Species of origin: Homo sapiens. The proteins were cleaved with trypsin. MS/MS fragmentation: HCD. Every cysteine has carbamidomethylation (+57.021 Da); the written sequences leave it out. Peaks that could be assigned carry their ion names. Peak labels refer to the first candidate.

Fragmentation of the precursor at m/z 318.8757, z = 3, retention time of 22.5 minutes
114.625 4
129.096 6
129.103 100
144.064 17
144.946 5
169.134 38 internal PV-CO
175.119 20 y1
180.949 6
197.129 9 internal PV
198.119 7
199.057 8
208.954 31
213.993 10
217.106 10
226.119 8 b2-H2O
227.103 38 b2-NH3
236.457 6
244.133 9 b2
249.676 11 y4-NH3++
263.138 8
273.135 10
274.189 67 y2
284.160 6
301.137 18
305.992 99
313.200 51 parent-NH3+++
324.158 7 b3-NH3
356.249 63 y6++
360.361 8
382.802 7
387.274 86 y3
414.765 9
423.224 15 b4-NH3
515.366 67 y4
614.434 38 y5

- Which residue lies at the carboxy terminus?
  R = arginine.

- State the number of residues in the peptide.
  Residues: 8.

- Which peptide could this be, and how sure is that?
  KDPVKIVR, confident